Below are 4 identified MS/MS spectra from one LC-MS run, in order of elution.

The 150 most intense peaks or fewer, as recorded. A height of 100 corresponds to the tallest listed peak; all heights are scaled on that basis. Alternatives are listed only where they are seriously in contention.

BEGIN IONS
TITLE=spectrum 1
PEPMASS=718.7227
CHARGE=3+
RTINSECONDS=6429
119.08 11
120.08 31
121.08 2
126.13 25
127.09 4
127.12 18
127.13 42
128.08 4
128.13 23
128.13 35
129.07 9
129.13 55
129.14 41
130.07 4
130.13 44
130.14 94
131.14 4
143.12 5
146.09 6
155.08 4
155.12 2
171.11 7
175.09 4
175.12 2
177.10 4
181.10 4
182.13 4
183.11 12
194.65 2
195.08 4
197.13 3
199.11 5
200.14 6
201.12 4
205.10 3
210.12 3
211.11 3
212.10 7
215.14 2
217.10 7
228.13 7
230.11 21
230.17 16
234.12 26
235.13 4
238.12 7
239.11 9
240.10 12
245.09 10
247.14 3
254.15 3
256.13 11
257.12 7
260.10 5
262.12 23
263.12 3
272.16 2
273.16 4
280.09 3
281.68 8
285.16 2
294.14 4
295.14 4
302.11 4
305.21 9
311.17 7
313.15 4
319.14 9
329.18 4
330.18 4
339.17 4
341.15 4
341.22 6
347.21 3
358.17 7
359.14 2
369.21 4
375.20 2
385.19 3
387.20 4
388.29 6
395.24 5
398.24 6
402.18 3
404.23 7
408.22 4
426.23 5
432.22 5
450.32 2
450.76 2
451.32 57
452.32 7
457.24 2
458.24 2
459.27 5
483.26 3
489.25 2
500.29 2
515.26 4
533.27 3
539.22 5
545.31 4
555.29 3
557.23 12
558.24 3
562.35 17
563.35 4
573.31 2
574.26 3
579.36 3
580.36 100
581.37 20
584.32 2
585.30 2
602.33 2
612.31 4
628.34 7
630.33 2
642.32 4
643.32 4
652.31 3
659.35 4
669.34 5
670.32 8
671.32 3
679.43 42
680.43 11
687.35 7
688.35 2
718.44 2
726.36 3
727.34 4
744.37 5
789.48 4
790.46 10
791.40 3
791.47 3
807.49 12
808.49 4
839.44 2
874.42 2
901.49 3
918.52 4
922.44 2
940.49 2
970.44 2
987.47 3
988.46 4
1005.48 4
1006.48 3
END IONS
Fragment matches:
120.08 Imm-F
121.08 Imm-F M+1
126.13 reporter
127.09 int. GP-28
127.12 reporter
127.13 reporter
128.13 reporter
128.13 reporter
129.13 reporter
129.14 reporter
130.13 reporter
130.14 reporter
131.14 reporter
143.12 int. GI-28
155.08 int. GP
171.11 int. GI
177.10 int. FG-28
181.10 int. PT-18
197.13 int. LT-18
199.11 int. PT
200.14 int. QV-28
205.10 int. FG
212.10 int. TQ-18
215.14 int. LT
228.13 int. QV
230.11 int. TQ
234.12 a2
235.13 a2 M+1
238.12 int. GPT-18
245.09 b2-17
254.15 int. TGI-18
256.13 int. GPT
257.12 int. QQ
262.12 b2
263.12 b2 M+1
272.16 int. TGI
281.68 y2-18(2+)
302.11 b3-17
305.21 whole tag
313.15 int. GPTG
319.14 b3
329.18 int. TGIG
358.17 int. TQQ
369.21 int. PTGI
375.20 int. GIGF
395.24 y4-18(2+)
426.23 int. PTGIG
451.32 y1
452.32 y1 M+1
457.24 int. TQQV
459.27 y5-18(2+)
557.23 b6-17
558.24 b6-17 M+1
562.35 y2-18
563.35 y2-18 M+1
573.31 int. PTGIGF
574.26 b6
580.36 y2
581.37 y2 M+1
659.35 a7
669.34 b7-18
670.32 b7-17
671.32 b7-17 M+1
679.43 y3
680.43 y3 M+1
687.35 b7
688.35 b7 M+1
726.36 b8-18
727.34 b8-17
744.37 b8
789.48 y4-18
790.46 y4-17
791.47 y4-17 M+1
807.49 y4
808.49 y4 M+1
874.42 b9-17
987.47 b11-18
988.46 b11-17
1005.48 b11
1006.48 b11 M+1
Match: NFGPTGIGFGGLTQQVEK(tmtpro)
Certainty: 0.99
Matched intensity: 77%
Species: Homo sapiens

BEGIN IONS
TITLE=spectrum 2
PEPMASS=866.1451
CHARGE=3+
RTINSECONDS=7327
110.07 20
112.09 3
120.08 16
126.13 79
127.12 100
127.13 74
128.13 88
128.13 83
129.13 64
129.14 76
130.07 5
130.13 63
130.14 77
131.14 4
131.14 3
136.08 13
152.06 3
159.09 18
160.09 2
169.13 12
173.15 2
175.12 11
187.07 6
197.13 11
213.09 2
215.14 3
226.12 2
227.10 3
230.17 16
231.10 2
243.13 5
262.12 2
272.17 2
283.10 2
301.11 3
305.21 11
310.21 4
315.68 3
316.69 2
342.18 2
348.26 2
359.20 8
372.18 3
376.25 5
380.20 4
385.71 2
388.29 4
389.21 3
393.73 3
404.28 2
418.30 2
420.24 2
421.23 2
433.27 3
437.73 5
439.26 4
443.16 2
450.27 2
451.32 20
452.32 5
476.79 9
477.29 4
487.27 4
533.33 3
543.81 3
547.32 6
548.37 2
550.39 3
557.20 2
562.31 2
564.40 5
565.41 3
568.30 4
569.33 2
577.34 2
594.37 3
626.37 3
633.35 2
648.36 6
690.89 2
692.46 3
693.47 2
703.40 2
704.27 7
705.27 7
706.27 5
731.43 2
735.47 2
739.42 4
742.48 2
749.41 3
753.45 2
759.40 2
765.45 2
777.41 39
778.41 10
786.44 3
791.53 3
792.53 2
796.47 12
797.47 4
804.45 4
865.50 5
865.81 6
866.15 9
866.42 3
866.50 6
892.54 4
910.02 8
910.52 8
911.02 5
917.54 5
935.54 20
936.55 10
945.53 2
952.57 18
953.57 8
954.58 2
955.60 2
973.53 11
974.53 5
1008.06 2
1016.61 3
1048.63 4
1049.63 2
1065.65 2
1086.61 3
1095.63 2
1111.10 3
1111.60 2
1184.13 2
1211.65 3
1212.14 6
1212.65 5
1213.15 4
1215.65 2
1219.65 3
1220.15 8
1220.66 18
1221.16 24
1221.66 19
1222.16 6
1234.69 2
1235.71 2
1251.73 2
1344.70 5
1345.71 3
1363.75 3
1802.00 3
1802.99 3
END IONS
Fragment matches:
112.09 Imm-R-17
126.13 reporter
127.12 reporter
127.13 reporter
128.13 reporter
128.13 reporter
129.13 reporter
129.14 reporter
130.13 reporter
130.14 reporter
131.14 reporter
131.14 reporter
159.09 Imm-W
160.09 Imm-W M+1
175.12 y1
305.21 whole tag
310.21 int. PVL
342.18 y3-17
348.26 a1
359.20 y3
372.18 int. LEE
376.25 b1
433.27 b2
439.26 int. EPVL
476.79 y8(2+)
477.29 y8(2+) M+1
533.33 y9(2+)
547.32 b3
568.30 int. PVLEE
594.37 int. PVLQR
626.37 y10(2+)
648.36 b4
690.89 y11(2+)
739.42 y6-17
749.41 a5
759.40 b5-18
777.41 b5
778.41 b5 M+1
865.81 prec(3+)
866.15 prec(3+) M+1
910.02 y15(2+)
910.52 y15(2+) M+1
911.02 y15(2+) M+2
935.54 y8-17
936.55 y8-17 M+1
945.53 a7
952.57 y8
953.57 y8 M+1
954.58 y8 M+2
973.53 b7
974.53 b7 M+1
1048.63 y9-17
1049.63 y9-17 M+1
1065.65 y9
1086.61 b8
1215.65 b9
1251.73 y10
1344.70 b10
1345.71 b10 M+1
1363.75 y11-17
1802.00 y15-17
1802.99 y15-17 M+1
Match: (tmtpro)-AGNTEPVLEEWIPVLQRPSR via the M+1 peak
Certainty: 0.99
Matched intensity: 71%
Species: Homo sapiens

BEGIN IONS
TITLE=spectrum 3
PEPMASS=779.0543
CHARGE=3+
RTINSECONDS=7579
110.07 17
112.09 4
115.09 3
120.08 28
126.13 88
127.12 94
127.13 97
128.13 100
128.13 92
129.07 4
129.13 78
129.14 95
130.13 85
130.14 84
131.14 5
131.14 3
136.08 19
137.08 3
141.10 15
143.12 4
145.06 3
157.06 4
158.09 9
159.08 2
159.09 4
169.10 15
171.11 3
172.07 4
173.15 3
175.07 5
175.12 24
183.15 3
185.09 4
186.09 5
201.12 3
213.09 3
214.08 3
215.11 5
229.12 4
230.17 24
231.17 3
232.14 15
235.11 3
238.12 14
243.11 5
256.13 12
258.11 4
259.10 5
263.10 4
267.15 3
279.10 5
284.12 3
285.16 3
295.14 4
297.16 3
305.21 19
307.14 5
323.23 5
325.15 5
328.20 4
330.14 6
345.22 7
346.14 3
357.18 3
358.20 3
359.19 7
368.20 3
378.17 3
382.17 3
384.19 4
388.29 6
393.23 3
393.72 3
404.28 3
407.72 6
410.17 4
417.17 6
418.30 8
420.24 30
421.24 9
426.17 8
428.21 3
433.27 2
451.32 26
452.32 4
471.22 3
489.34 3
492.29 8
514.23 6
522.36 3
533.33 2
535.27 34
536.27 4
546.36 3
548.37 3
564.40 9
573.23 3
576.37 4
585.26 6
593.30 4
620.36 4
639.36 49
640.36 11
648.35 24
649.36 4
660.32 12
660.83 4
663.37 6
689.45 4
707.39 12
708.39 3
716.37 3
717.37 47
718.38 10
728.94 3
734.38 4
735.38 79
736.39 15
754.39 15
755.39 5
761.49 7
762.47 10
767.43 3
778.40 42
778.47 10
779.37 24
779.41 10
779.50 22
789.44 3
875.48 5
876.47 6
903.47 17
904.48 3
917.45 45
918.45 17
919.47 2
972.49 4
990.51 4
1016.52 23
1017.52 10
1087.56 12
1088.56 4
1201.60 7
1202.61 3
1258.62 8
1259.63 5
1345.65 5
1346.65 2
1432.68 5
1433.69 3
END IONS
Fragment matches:
112.09 Imm-R-17
120.08 Imm-F
126.13 reporter
127.12 reporter
127.13 reporter
128.13 reporter
128.13 reporter
129.13 reporter
129.14 reporter
130.13 reporter
130.14 reporter
131.14 reporter
131.14 reporter
136.08 Imm-Y
137.08 Imm-Y M+1
141.10 int. PA-28
143.12 int. AV-28
145.06 int. SG
157.06 int. SS-18
158.09 y1-17
159.08 int. AS
169.10 int. PA
171.11 int. AV
172.07 int. GN
175.07 int. SS
175.12 y1
185.09 int. SP
186.09 int. NA
201.12 int. LS
215.11 y2-17
229.12 int. DL
232.14 y2
235.11 int. DF-28
238.12 int. SPA-18
243.11 int. GNA
256.13 int. SPA
259.10 int. SGN
263.10 int. DF
267.15 int. FF-28
279.10 int. YD
285.16 int. NAV
295.14 int. FF
305.21 whole tag
328.20 y3-17
330.14 int. SGNA
345.22 y3
346.14 int. SSGN
378.17 int. VYD
410.17 int. DFF
420.24 b1
421.24 b1 M+1
426.17 int. YDF
492.29 y4
514.23 int. PASSGN
535.27 b2
536.27 b2 M+1
573.23 int. YDFF
620.36 a3
639.36 y5
640.36 y5 M+1
648.35 b3
649.36 b3 M+1
707.39 a4
708.39 a4 M+1
717.37 b4-18
718.38 b4-18 M+1
735.38 b4
736.39 b4 M+1
754.39 y6
755.39 y6 M+1
875.48 a6
903.47 b6
904.48 b6 M+1
917.45 y7
918.45 y7 M+1
972.49 b7-18
990.51 b7
1016.52 y8
1017.52 y8 M+1
1087.56 y9
1088.56 y9 M+1
1201.60 y10
1202.61 y10 M+1
1258.62 y11
1259.63 y11 M+1
1345.65 y12
1346.65 y12 M+1
1432.68 y13
1433.69 y13 M+1
Match: (tmtpro)-N(deam)DLSPASSGNAVYDFFIGR
Certainty: 0.99
Matched intensity: 80%
Species: Homo sapiens

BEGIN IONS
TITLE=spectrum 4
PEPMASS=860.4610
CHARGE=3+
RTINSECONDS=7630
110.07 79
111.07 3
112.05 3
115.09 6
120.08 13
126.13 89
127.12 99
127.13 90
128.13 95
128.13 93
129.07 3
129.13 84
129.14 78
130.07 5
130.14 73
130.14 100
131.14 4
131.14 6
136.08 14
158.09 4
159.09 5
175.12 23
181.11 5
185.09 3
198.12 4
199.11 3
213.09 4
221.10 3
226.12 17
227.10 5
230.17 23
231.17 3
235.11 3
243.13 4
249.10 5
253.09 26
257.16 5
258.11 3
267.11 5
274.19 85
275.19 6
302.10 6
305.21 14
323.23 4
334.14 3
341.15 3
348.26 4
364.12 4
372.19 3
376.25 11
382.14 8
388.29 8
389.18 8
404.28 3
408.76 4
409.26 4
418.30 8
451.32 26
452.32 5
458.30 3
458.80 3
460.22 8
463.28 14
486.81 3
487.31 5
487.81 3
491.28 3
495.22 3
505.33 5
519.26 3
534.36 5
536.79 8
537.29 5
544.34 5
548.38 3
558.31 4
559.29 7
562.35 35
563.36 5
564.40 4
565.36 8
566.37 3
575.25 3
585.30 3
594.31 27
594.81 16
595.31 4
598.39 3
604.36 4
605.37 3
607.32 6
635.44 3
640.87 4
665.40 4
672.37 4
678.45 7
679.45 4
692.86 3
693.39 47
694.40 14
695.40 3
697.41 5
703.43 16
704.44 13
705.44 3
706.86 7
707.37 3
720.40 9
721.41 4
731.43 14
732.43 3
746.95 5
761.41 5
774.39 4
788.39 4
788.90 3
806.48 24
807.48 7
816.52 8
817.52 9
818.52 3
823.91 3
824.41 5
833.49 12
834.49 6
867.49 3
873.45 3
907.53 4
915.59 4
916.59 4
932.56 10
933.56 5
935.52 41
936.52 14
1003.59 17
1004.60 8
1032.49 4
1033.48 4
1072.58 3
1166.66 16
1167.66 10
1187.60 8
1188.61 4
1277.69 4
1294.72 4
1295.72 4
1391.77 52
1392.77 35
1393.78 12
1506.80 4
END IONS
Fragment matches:
110.07 Imm-H
111.07 Imm-H M+1
120.08 Imm-F
126.13 reporter
127.12 reporter
127.13 reporter
128.13 reporter
128.13 reporter
129.13 reporter
129.14 reporter
130.14 reporter
130.14 reporter
131.14 reporter
131.14 reporter
136.08 Imm-Y
158.09 y1-17
175.12 y1
185.09 int. DP-28
198.12 int. PQ-28
213.09 int. DP
226.12 int. PQ
235.11 int. YA
243.13 int. LE
249.10 int. EH-18
253.09 int. HD
257.16 y2-17
267.11 int. EH
274.19 y2
275.19 y2 M+1
305.21 whole tag
334.14 int. AFD
341.15 int. DPQ
348.26 a1
364.12 int. EHD-18
372.19 y3-17
376.25 b1
382.14 int. EHD
389.18 int. PQY
460.22 int. PQYA
463.28 b2
495.22 int. LEHD
519.26 y4-17
534.36 a3
536.79 b7(2+)
537.29 b7(2+) M+1
544.34 b3-18
559.29 int. PQYAV
562.35 b3
563.36 b3 M+1
585.30 b8-18(2+)
594.31 b8(2+)
594.81 b8(2+) M+1
595.31 b8(2+) M+2
607.32 y5
665.40 a4
672.37 int. PQYAVI
693.39 b4
694.40 b4 M+1
695.40 b4 M+2
706.86 b10(2+)
707.37 b10(2+) M+1
720.40 y6
721.41 y6 M+1
788.39 b11(2+)
788.90 b11(2+) M+1
806.48 b5
807.48 b5 M+1
823.91 b12(2+)
824.41 b12(2+) M+1
833.49 y7
834.49 y7 M+1
873.45 b13(2+)
907.53 a6
932.56 y8
933.56 y8 M+1
935.52 b6
936.52 b6 M+1
1003.59 y9
1004.60 y9 M+1
1072.58 b7
1166.66 y10
1167.66 y10 M+1
1187.60 b8
1188.61 b8 M+1
1277.69 y11-17
1294.72 y11
1295.72 y11 M+1
1391.77 y12
1392.77 y12 M+1
1393.78 y12 M+2
1506.80 y13
Match: (tmtpro)-ASVMLEHDPQYAVILAFDVR via the M+1 peak
Certainty: 0.99
Matched intensity: 84%
Species: Homo sapiens

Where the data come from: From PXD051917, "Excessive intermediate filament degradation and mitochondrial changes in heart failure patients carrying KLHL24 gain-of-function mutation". Sample origin: Homo sapiens. The digest was prepared with trypsin. Fragmentation was carried out by HCD, with Orbitrap Exploris 480 as the instrument.